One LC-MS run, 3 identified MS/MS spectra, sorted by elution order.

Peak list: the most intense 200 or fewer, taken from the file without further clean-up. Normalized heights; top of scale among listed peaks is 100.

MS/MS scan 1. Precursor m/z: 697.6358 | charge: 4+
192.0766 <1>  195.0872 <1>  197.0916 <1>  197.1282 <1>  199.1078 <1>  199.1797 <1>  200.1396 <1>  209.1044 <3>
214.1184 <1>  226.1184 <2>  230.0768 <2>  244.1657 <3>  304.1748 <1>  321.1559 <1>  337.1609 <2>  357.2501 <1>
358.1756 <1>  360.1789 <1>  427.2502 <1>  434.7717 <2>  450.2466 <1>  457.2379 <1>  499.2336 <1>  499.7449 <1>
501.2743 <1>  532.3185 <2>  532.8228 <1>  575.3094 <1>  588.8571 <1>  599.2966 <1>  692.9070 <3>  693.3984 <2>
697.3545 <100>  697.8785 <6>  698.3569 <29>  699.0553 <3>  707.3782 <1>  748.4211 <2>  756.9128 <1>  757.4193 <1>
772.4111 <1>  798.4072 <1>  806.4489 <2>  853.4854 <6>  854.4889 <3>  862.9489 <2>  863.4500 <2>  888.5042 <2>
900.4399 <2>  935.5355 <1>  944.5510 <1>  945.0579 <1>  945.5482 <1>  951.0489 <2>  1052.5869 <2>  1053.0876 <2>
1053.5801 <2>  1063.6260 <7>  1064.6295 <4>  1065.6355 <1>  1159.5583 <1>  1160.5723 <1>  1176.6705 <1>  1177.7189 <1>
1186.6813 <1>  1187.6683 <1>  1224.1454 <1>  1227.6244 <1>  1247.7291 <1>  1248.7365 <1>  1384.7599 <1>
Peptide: VNKDNLTDLYVQHAIPLPQRDLPK
Confidence in the match: high
Residues whose order the peaks leave open: V1-N2, K3-D4, N5-L6, T7-D8, L9-Q12, P16-L17, P18-D21, P23-K24
Identified fragments: [(244.1657, "y2+"), (357.2501, "y3+"), (853.4854, "y7+"), (427.2502, "y7++"), (1063.6260, "y9+"), (532.3185, "y9++"), (588.8571, "y10++"), (1247.7291, "y11+"), (692.9070, "y12++"), (944.5510, "y16++"), (1052.5869, "y18++"), (214.1184, "b2+"), (457.2379, "b4+"), (900.4399, "b8+"), (862.9489, "b15++"), (748.4211, "y13-NH3++"), (935.5355, "y16-H2O++"), (197.0916, "b2-NH3+"), (1159.5583, "b10-NH3+"), (209.1044, "internal-HA"), (226.1184, "internal-PQ"), (230.0768, "internal-DN"), (337.1609, "internal-QHA"), (450.2466, "internal-QHAI"), (532.8228, "y9++ iso1"), (854.4889, "y7+ iso1"), (863.4500, "b15++ iso1"), (945.0579, "y16++ iso1"), (1053.0876, "y18++ iso1"), (1053.5801, "y18++ iso2"), (1064.6295, "y9+ iso1"), (1065.6355, "y9+ iso2"), (1248.7365, "y11+ iso1")]

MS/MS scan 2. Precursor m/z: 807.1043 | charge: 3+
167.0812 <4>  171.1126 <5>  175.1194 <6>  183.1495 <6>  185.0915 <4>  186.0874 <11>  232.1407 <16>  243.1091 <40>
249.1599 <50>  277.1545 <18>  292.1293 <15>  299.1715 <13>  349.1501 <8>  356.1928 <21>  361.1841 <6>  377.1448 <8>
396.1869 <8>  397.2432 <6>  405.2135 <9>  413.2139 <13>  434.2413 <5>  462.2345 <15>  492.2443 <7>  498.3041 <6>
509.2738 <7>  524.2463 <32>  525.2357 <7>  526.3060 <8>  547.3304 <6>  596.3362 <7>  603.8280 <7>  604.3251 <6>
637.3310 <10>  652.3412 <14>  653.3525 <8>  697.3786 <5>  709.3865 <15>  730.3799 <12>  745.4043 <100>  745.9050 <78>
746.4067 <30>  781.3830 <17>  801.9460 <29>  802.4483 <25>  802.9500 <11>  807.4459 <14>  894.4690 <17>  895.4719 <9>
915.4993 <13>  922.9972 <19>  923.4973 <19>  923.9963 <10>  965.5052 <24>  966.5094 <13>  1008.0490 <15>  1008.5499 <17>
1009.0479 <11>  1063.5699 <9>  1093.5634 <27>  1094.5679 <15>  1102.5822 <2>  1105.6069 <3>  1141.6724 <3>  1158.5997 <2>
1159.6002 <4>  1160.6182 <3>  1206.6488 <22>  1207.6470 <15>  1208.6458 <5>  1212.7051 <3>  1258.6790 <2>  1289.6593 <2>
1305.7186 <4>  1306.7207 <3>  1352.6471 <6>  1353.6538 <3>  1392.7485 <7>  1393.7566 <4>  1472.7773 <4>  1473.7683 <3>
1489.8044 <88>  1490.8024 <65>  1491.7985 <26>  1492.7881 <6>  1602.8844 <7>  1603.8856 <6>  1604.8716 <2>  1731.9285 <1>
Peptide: LYQGINQLPSVIQALEKYEGR
Confidence in the match: very high
Residues whose order the peaks leave open: L1-Y2, N6-Q7
Identified fragments: [(175.1194, "y1+"), (232.1407, "y2+"), (361.1841, "y3+"), (524.2463, "y4+"), (652.3412, "y5+"), (781.3830, "y6+"), (894.4690, "y7+"), (965.5052, "y8+"), (1093.5634, "y9+"), (1206.6488, "y10+"), (603.8280, "y10++"), (1305.7186, "y11+"), (1392.7485, "y12+"), (1489.8044, "y13+"), (745.4043, "y13++"), (1602.8844, "y14+"), (801.9460, "y14++"), (922.9972, "y16++"), (1008.0490, "y18++"), (277.1545, "b2+"), (405.2135, "b3+"), (462.2345, "b4+"), (1472.7773, "y13-NH3+"), (1063.5699, "y19-NH3++"), (249.1599, "a2+"), (434.2413, "a4+"), (167.0812, "internal-PS-H2O"), (171.1126, "internal-GI"), (185.0915, "internal-PS"), (186.0874, "internal-QG"), (243.1091, "internal-NQ"), (292.1293, "internal-YQ"), (299.1715, "internal-QGI"), (349.1501, "internal-YQG"), (356.1928, "internal-INQ"), (397.2432, "internal-LPSV"), (413.2139, "internal-QGIN"), (596.3362, "internal-PSVIQA"), (604.3251, "y10++ iso1"), (745.9050, "y13++ iso1"), (746.4067, "y13++ iso2"), (802.4483, "y14++ iso1"), (802.9500, "y14++ iso2"), (895.4719, "y7+ iso1"), (923.4973, "y16++ iso1"), (923.9963, "y16++ iso2"), (966.5094, "y8+ iso1"), (1008.5499, "y18++ iso1"), (1009.0479, "y18++ iso2"), (1094.5679, "y9+ iso1"), (1207.6470, "y10+ iso1"), (1208.6458, "y10+ iso2"), (1306.7207, "y11+ iso1"), (1393.7566, "y12+ iso1"), (1473.7683, "y13-NH3+ iso1"), (1490.8024, "y13+ iso1"), (1491.7985, "y13+ iso2"), (1603.8856, "y14+ iso1")]

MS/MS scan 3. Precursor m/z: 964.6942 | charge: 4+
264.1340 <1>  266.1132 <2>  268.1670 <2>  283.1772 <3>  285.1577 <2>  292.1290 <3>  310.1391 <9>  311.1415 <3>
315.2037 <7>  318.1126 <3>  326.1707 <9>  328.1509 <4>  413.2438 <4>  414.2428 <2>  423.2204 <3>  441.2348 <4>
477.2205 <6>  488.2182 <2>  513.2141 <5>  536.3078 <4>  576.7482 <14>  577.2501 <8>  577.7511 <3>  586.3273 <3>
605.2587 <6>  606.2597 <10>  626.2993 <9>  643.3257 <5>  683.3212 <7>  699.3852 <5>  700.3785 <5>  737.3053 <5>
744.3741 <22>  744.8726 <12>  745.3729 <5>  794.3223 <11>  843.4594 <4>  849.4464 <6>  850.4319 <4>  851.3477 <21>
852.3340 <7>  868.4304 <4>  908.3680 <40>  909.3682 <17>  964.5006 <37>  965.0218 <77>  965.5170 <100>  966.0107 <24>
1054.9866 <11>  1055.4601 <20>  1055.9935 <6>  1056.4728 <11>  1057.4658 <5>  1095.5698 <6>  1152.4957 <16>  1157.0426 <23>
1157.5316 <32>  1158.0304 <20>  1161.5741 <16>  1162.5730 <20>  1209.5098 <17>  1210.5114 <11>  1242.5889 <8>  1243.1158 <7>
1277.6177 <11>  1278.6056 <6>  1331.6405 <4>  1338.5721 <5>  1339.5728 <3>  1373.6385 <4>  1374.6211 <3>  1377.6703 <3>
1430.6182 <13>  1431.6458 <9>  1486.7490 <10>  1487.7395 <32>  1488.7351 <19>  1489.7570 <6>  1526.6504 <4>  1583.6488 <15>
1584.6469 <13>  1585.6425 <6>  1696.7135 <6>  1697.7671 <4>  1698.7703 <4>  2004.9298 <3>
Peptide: GIGMGNLGPAGMGMEGIGFGINKIGGMEGPFGGGMENMGR
Confidence in the match: high
Residues whose order the peaks leave open: G1-L7, G8-A10, G11-G16, G18-F19, G20-K23, G25-M27, P30-F31, N37-R40
Identified fragments: [(477.2205, "y4+"), (606.2597, "y5+"), (737.3053, "y6+"), (794.3223, "y7+"), (851.3477, "y8+"), (908.3680, "y9+"), (1152.4957, "y11+"), (576.7482, "y11++"), (1209.5098, "y12+"), (605.2587, "y12++"), (1338.5721, "y13+"), (1583.6488, "y16+"), (1696.7135, "y17+"), (1054.9866, "y21++"), (1157.0426, "y23++"), (643.3257, "b7+"), (868.4304, "b10+"), (1430.6182, "b16+"), (513.2141, "b6-NH3+"), (626.2993, "b7-NH3+"), (683.3212, "b8-NH3+"), (850.4319, "b10-H2O+"), (1526.6504, "b17-NH3+"), (268.1670, "internal-LGP"), (318.1126, "internal-GME"), (577.2501, "y11++ iso1"), (577.7511, "y11++ iso2"), (909.3682, "y9+ iso1"), (1210.5114, "y12+ iso1"), (1339.5728, "y13+ iso1"), (1584.6469, "y16+ iso1"), (1585.6425, "y16+ iso2")]
Apparently also in the isolation window: ETPLPIDPSMFPTWPAK/2 at m/z 963.99, with y3+ 315.2037, b3+ 328.1509, b4+ 441.2348, y6+ 699.3852, y10+ 1161.5741

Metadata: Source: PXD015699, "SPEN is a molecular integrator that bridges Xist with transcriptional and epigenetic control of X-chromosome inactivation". Sample organism: Mus musculus. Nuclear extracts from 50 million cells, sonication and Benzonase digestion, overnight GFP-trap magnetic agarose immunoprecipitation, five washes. Experimental condition: material: nuclear extract; extract: GFP-trap immunoprecipitate. For digestion, trypsin was used. Spectra were recorded on Q Exactive HF-X using HCD fragmentation.